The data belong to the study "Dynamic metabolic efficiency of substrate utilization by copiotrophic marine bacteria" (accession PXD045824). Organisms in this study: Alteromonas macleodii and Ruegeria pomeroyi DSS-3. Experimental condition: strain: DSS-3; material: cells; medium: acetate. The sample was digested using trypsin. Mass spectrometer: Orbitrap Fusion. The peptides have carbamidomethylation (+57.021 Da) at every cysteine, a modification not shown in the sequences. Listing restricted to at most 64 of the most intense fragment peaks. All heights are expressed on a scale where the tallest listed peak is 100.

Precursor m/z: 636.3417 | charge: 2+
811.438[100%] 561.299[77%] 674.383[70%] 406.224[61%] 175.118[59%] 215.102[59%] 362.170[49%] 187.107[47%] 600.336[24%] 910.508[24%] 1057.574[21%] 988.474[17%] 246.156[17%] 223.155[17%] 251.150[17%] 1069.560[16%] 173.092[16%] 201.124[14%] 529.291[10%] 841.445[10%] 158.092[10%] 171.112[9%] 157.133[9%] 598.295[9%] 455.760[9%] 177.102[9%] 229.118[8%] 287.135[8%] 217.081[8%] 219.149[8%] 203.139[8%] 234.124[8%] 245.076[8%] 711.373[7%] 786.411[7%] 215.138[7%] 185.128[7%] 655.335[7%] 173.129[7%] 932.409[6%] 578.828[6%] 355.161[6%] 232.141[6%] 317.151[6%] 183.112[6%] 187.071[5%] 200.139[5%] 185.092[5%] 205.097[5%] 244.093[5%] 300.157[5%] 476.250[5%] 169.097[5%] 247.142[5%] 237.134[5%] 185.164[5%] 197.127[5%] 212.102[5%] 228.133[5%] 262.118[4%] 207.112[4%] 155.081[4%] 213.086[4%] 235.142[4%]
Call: DVFVHISAVER
How sure: secure
PTMs: none | Error: +1.5 ppm | Observed mass: 1270.669 Da | Residues whose order the peaks leave open: S7-E10
Peak assignments: 158.092 -> y1-NH3; 171.112 -> internal AV; 173.129 -> internal IS-CO; 175.118 -> y1; 183.112 -> internal IS-H2O; 187.107 -> a2; 201.124 -> internal IS; 215.102 -> b2; 219.149 -> internal VF-CO; 223.155 -> internal HI-CO; 229.118 -> internal VE; 237.134 -> internal VH; 247.142 -> internal VF; 251.150 -> internal HI; 287.135 -> y2-NH3; 300.157 -> internal AVE; 362.170 -> b3; 406.224 -> y7++; 455.760 -> y8++; 529.291 -> y9++; 561.299 -> y5; 578.828 -> y10++; 598.295 -> b5; 674.383 -> y6; 711.373 -> b6; 811.438 -> y7; 910.508 -> y8; 1057.574 -> y9